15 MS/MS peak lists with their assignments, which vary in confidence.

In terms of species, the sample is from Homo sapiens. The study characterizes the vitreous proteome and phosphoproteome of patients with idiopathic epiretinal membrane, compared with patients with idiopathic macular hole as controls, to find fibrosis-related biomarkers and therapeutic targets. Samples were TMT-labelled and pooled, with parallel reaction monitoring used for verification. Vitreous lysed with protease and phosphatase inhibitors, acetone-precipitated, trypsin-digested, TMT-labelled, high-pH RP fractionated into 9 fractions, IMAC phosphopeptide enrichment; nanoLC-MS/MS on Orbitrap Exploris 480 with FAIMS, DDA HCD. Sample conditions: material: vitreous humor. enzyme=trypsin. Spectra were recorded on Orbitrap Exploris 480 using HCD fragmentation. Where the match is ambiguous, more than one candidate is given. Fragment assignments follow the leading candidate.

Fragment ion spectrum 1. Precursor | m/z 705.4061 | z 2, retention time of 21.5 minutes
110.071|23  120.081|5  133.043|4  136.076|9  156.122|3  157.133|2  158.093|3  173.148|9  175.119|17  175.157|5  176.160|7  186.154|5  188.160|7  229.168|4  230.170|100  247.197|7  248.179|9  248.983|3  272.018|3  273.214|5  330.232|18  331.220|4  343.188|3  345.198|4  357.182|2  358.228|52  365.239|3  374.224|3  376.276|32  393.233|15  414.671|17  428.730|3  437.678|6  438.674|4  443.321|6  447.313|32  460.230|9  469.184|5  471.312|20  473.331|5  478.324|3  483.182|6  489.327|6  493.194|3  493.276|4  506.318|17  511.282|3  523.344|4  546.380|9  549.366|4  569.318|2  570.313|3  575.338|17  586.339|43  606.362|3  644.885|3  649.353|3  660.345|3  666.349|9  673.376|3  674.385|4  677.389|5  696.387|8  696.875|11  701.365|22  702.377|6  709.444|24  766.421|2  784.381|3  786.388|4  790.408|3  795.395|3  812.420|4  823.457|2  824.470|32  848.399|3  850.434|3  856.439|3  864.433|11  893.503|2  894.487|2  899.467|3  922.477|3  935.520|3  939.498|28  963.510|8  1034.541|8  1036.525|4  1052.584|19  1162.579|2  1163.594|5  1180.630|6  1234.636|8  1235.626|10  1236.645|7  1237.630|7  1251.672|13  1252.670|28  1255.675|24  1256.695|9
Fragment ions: 230.170 intact tag, 358.228 b1, 586.339 b3, 824.470 y5, 376.276 y1, 447.313 y2, 939.498 y6, 709.444 y4, 701.365 b4, 471.312 b2, 1052.584 y7, 330.232 a1, 864.433 b5, 546.380 y3, 136.076 Y immonium, 1034.541 b7, 443.321 a2, 493.194 internal N[Deamidated]DYV, 673.376 a4, 922.477 y6-NH3, 569.318 b3-NH3
Peptide candidates:
1) [TMT6plex]-QIN[Deamidated]DYVAK[TMT6plex] (near certain)
Precursor error: +0.6 ppm | Matched intensity: 49%

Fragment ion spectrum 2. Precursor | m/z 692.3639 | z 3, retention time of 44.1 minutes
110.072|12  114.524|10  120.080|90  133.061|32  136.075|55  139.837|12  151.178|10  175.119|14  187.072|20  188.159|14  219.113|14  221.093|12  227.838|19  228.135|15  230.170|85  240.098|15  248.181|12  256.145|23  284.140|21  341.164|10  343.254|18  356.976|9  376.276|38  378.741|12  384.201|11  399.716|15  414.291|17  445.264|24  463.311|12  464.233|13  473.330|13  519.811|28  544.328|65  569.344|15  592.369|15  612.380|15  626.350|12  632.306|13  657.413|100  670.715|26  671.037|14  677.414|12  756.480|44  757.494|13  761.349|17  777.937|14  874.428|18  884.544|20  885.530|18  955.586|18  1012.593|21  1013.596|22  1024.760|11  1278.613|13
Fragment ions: 657.413 b5, 230.170 intact tag, 544.328 b4, 136.075 Y immonium, 756.480 b6, 133.061 y1, 445.264 b3, 1013.596 b9 iso1, 1012.593 b9, 884.544 b7, 187.072 y2-NH3, 955.586 b8
Peptide candidates:
1) [TMT6plex]-AGSVLVQAGPWVGYEQAN (very likely)
Precursor error: +0.6 ppm | Matched intensity: 42%

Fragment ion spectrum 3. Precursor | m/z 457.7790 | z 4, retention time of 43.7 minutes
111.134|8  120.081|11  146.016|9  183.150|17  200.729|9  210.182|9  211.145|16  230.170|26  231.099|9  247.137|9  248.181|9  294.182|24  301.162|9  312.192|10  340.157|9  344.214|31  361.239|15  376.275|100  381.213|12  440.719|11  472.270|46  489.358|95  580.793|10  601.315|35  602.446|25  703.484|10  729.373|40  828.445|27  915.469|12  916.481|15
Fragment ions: 376.275 y1, 489.358 y2, 472.270 b2, 729.373 b4, 601.315 b3, 344.214 b1, 828.445 b5, 230.170 intact tag, 602.446 y3, 294.182 internal PLT-H2O, 183.150 internal PL-CO, 211.145 internal PL, 915.469 b6, 312.192 internal PLT, 703.484 y4
Peptide candidates:
1) [TMT6plex]-NQEQVSPLTLLK[TMT6plex] (near certain)
Precursor error: -0.1 ppm | Matched intensity: 77%

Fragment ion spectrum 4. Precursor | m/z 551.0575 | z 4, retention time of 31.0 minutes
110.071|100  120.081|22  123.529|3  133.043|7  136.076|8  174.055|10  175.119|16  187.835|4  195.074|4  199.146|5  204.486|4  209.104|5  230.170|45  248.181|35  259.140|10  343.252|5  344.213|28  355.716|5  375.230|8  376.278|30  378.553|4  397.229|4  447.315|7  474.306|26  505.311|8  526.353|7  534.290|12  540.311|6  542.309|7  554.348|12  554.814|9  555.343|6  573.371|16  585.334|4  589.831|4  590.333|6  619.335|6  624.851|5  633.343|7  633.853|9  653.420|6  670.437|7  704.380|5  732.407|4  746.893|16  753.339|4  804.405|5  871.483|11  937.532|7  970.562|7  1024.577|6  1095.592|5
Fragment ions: 110.071 H immonium, 230.170 intact tag, 344.213 b1, 474.306 y4, 175.119 y1, 573.371 y5, 554.348 b3, 871.483 b5, 259.140 y2-NH3, 375.230 y3, 633.343 b9++, 970.562 b6, 526.353 a3, 653.420 b4, 590.333 b8++ iso1, 209.104 internal HA, 355.716 y6++, 589.831 b8++
Peptide candidates:
1) [TMT6plex]-NPLVW[Dioxidation]VHASPEHVVVTR (very likely)
Precursor error: +2.4 ppm | Matched intensity: 53%

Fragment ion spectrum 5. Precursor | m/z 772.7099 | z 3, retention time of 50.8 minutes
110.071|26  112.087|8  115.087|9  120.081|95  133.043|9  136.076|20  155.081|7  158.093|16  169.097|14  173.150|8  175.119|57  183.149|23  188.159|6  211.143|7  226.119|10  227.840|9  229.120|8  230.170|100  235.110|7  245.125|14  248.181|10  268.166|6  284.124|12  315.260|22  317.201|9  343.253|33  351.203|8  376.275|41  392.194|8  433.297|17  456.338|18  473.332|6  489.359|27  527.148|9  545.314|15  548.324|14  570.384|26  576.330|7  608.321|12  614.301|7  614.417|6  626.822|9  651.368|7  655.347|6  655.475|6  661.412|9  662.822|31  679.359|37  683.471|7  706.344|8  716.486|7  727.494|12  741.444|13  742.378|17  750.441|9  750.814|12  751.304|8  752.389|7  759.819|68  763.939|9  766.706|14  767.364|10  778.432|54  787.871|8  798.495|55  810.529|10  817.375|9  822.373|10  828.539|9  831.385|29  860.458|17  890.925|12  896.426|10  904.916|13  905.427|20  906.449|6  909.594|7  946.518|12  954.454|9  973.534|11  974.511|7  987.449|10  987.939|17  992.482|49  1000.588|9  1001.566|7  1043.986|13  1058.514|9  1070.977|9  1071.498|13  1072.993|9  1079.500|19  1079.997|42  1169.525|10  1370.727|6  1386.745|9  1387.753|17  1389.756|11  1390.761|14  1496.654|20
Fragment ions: 230.170 intact tag, 120.081 F immonium, 759.819 y13++, 175.119 y1, 798.495 b5, 992.482 y8, 343.253 b1, 570.384 b3, 315.260 a1, 136.076 Y immonium, 456.338 b2, 742.378 y6, 158.093 y1-NH3, 766.706 parent-H2O+++, 245.125 y2-NH3, 750.814 y13-H2O++, 987.449 y17++, 133.043 C(cam) immonium, 751.304 y13-NH3++, 112.087 R-NH3 immonium, 392.194 y3-NH3, 683.471 b4, 655.347 y5
Peptide candidates:
1) [TMT6plex]-LLNLDGTC[Carbamidomethyl]ADSYSFVFSR plus a sodium ion in place of a proton (+21.982 Da), site not determined (very likely)

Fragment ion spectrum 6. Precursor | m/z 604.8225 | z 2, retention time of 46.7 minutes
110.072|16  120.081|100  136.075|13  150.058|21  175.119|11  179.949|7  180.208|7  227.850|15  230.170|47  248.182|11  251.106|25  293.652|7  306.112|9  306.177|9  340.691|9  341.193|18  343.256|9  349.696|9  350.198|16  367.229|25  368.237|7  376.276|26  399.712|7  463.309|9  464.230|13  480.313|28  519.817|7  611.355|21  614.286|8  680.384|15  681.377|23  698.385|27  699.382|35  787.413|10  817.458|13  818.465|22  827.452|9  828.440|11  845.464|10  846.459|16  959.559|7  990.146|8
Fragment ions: 120.081 F immonium, 230.170 intact tag, 480.313 b2, 698.385 b4, 251.106 y2, 367.229 b1, 150.058 y1, 611.355 b3, 110.072 H immonium, 340.691 b4-H2O++, 349.696 b4++
Peptide candidates:
1) [TMT6plex]-HLMSFLTM (near certain)
Precursor error: +0.7 ppm | Matched intensity: 46%

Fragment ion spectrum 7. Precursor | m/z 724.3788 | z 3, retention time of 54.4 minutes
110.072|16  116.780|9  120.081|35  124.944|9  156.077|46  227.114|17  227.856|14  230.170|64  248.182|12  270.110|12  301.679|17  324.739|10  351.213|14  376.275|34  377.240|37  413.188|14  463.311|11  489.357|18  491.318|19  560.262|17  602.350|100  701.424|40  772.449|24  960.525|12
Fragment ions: 602.350 b3, 230.170 intact tag, 156.077 y1, 701.424 b4, 377.240 b1, 120.081 F immonium, 772.449 b5, 227.114 y2, 560.262 y4, 110.072 H immonium, 413.188 y3, 270.110 internal DGP
Peptide candidates:
1) [TMT6plex]-FPQVAATGDGPDIIFWAH (very likely)
Precursor error: +4.4 ppm | Matched intensity: 70%

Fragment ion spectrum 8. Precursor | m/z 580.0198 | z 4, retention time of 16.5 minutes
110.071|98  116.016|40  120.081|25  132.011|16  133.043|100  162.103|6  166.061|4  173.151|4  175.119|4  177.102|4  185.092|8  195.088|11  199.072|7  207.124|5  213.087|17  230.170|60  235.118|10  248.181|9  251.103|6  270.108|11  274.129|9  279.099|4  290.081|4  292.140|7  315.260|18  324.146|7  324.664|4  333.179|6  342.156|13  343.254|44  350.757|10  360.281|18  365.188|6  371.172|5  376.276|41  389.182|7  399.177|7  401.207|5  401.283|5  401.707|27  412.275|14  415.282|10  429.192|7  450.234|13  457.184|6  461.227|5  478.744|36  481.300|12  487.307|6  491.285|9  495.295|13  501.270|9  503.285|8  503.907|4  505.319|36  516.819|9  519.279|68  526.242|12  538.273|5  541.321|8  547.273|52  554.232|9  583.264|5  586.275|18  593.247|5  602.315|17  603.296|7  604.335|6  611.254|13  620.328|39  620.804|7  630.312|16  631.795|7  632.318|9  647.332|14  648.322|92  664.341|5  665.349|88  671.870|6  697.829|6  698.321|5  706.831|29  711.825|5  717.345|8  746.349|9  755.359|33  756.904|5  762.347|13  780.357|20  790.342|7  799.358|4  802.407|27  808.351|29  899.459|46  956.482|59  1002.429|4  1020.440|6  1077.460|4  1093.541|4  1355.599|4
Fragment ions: no ion series assigned
Peptide candidates: not identified

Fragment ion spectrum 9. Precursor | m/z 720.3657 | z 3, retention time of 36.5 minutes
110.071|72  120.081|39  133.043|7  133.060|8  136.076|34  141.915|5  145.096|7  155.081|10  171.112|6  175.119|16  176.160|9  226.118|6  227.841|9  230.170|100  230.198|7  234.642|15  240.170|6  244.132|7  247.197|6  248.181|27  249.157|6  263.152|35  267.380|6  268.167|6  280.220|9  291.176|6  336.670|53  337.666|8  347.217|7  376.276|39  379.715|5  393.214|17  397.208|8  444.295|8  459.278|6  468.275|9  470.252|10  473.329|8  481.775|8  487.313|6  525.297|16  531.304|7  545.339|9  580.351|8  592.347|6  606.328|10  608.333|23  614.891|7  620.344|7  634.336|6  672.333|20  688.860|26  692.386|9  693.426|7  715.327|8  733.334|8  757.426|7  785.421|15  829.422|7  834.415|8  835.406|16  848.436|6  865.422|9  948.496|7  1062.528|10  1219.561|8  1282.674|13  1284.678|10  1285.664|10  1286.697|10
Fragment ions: no ion series assigned
Peptide candidates: none found

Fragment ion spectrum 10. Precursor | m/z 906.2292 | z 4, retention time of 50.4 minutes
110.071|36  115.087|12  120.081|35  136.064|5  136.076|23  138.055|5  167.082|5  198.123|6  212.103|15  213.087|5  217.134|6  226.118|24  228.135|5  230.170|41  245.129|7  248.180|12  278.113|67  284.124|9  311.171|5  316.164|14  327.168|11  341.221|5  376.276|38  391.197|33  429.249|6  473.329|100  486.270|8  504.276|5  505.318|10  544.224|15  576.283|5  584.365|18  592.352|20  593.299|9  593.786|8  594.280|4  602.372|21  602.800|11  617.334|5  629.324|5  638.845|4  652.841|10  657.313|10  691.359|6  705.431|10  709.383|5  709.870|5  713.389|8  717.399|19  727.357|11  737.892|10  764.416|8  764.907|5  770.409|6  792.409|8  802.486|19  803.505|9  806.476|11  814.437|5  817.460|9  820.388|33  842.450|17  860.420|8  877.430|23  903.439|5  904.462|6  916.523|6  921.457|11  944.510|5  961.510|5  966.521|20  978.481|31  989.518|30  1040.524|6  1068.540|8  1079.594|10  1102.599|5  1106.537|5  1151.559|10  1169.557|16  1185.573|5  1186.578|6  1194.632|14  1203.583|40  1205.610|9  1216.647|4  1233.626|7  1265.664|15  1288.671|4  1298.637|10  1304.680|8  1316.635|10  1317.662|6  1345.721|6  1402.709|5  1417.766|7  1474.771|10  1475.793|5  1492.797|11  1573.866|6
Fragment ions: 473.329 y2, 278.113 b2, 230.170 intact tag, 1203.583 y8, 376.276 y1, 120.081 F immonium, 391.197 b3, 978.481 y6, 989.518 internal PEK[TMT6plex]EEF, 226.118 internal PQ, 877.430 y5, 136.076 Y immonium, 602.372 y3, 717.399 y4, 584.365 y3-H2O, 842.450 internal PEK[TMT6plex]EE, 316.164 internal PFA, 1492.797 b10, 327.168 internal PQT, 1474.771 b10-H2O, 737.892 b10-H2O++, 593.299 y8-H2O++, 486.270 b4-H2O, 593.786 y8-NH3++, 245.129 internal FP, 1186.578 y8-H2O iso1, 217.134 internal FP-CO, 198.123 internal PQ-CO, 429.249 internal PFAL, 1345.721 b9, 341.221 internal NIL, 1106.537 y7, 1185.573 y8-H2O, 504.276 b4, 228.135 internal NI
Peptide candidates:
1) YNILPEK[TMT6plex]EEFPFALGVQTLPQTC[Carbamidomethyl]DEPK[TMT6plex] (near certain)
Precursor error: +1.0 ppm | Matched intensity: 54%

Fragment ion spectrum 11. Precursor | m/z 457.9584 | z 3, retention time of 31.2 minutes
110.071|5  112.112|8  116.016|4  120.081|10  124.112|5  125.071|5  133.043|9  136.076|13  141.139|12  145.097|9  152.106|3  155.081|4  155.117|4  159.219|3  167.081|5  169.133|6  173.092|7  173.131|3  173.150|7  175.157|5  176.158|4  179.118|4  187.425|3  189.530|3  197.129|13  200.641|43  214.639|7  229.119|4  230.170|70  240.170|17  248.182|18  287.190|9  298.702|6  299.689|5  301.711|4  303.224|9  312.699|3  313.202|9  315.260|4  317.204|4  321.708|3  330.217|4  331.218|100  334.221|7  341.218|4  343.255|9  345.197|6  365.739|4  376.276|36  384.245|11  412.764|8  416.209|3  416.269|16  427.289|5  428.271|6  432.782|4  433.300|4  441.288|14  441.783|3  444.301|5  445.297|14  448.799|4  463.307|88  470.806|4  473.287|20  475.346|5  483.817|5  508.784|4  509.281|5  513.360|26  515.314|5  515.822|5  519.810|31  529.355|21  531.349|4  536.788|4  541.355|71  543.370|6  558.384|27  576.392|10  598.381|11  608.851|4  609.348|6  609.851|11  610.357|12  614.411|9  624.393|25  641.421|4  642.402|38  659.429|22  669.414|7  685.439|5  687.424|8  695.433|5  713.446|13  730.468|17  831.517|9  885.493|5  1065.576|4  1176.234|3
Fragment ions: 331.218 b1, 463.307 y2, 541.355 b3, 230.170 intact tag, 642.402 b4, 376.276 y1, 558.384 y3-H2O, 513.360 a3, 624.393 b4-H2O, 659.429 y4, 730.468 y5, 445.297 y2-H2O, 197.129 internal T[Dehydrated]L, 713.446 b5, 576.392 y3, 614.411 a4, 303.224 a1, 145.097 internal TA-CO, 831.517 y6, 173.092 internal TA, 169.133 internal T[Dehydrated]L-CO, 428.271 b2, 695.433 b5-H2O, 330.217 y4++, 641.421 y4-H2O, 155.081 internal AT[Dehydrated], 179.118 internal T[Dehydrated]L-H2O, 365.739 y5++, 321.708 y4-NH3++
Peptide candidates:
1) [TMT6plex]-TPLTAT[Dehydrated]LSK[TMT6plex] (likely)
2) [TMT6plex]-TPLTATLS[Dehydrated]K[TMT6plex] (long shot)
These differ only in where the modification sits.

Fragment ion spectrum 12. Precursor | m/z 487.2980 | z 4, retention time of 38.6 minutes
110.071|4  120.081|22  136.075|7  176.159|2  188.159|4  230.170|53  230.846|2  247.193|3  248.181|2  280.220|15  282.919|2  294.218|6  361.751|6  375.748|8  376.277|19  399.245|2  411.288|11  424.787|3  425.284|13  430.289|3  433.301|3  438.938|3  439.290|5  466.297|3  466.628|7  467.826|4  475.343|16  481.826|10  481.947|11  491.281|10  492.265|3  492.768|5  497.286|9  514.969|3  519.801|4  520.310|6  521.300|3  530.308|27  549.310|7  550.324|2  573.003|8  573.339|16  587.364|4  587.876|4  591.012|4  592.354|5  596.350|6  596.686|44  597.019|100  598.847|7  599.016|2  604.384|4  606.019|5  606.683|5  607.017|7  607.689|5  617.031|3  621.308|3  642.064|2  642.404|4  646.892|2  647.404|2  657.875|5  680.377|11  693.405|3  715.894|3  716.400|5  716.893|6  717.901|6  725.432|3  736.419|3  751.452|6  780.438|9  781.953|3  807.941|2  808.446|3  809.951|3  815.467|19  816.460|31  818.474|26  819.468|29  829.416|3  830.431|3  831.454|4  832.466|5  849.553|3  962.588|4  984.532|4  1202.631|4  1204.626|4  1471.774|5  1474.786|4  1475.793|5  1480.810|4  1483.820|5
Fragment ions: no ion series assigned
Peptide candidates: no confident match

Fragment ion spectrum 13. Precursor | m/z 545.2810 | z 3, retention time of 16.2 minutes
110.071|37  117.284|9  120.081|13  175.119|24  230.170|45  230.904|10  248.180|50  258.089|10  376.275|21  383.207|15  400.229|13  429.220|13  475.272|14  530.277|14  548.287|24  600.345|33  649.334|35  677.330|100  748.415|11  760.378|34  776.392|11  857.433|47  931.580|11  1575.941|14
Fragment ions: 677.330 b5, 857.433 y7, 230.170 intact tag, 649.334 a5, 760.378 y6, 600.345 y5, 175.119 y1, 548.287 b4, 383.207 y3-NH3, 530.277 b4-H2O, 429.220 y7++, 400.229 y3, 776.392 b6, 258.089 internal PC[Carbamidomethyl]
Peptide candidates:
1) [TMT6plex]-GSSSEVPC[Carbamidomethyl]SLPQR picked at isotope +1 (near certain)
Matched intensity: 69%

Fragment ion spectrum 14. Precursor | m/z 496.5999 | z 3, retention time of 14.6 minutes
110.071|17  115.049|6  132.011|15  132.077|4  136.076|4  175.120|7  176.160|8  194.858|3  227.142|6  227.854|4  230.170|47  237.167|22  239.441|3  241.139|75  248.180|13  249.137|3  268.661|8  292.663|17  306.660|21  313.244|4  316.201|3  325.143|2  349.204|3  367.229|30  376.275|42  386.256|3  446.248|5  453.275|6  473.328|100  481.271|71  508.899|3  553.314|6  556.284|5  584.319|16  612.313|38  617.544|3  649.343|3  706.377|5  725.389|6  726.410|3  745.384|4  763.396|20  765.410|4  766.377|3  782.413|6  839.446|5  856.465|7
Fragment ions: no ion series assigned
Peptide candidates: no peptide assigned

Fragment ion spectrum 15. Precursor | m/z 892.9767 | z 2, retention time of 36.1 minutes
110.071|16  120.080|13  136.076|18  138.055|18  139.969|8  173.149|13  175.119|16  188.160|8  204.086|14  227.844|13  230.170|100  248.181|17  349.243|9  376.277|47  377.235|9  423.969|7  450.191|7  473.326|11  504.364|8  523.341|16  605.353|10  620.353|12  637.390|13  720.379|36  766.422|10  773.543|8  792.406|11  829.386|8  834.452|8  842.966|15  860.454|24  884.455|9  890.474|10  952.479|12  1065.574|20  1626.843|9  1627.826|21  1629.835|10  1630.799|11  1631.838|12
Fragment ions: 230.170 intact tag, 376.277 y1, 720.379 b3, 1065.574 y7, 523.341 y2, 637.390 y3, 120.080 F immonium, 620.353 y3-NH3, 952.479 y6, 766.422 y4, 890.474 b5, 605.353 b2, 377.235 b1, 884.455 parent-NH3++, 349.243 a1
Peptide candidates:
1) [TMT6plex]-FK[Succinyl]DLGEENFK[TMT6plex] (very likely)
Precursor error: -0.5 ppm | Matched intensity: 51%